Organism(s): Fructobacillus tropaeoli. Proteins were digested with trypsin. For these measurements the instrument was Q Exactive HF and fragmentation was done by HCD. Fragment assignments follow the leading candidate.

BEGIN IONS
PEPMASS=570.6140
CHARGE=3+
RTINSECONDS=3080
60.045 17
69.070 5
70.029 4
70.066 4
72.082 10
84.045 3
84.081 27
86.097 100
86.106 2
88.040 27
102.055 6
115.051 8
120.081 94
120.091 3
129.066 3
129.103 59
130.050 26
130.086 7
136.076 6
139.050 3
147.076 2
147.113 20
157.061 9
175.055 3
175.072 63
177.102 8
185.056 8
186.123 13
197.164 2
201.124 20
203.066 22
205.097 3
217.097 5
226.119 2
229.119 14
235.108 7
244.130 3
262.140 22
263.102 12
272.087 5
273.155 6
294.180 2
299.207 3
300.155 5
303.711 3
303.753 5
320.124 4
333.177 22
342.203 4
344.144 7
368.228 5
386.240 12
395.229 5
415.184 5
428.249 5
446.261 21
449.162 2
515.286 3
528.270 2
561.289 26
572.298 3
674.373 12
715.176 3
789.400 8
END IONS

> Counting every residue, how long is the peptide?
16 residues.

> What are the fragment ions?
* 147.113 = y1 +K
* 262.140 = y2 +D
* 333.177 = y3 +A
* 446.261 = y4 +L
* 561.289 = y5 +D
* 674.373 = y6 +I
* 789.400 = y7 +D
* 203.066 = b2 +DS
* 129.103 = y1-H2O
* 130.086 = y1-NH3
* 244.130 = y2-H2O
* 428.249 = y4-H2O
* 185.056 = b2-H2O
* 272.087 = b3-H2O
* 88.040 = a1
* 175.072 = a2
* 177.102 = internal-GF-CO
* 186.123 = internal-GK
* 201.124 = internal-DI-CO
* 205.097 = internal-GF
* 229.119 = internal-DI
* 235.108 = internal-FD-CO
* 263.102 = internal-FD
* 273.155 = internal-SGK
* 299.207 = internal-GKL
* 300.155 = internal-LEG
* 320.124 = internal-GFD
* 342.203 = internal-IDL
* 344.144 = internal-DID
* 386.240 = internal-SGKL
* 415.184 = internal-DLAD
* 60.045 = S immonium
* 84.045 = E-H2O immonium
* 84.081 = K-NH3 immonium
* 86.097 = L/I immonium
* 102.055 = E immonium
* 120.081 = F immonium

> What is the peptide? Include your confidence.
DSSGKLEGFDIDLADK
Match confidence: very high
Also possible: none found

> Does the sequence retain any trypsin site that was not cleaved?
1, namely after K5.

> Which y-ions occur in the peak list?
y1, y2, y3, y4, y5, y6 and y7.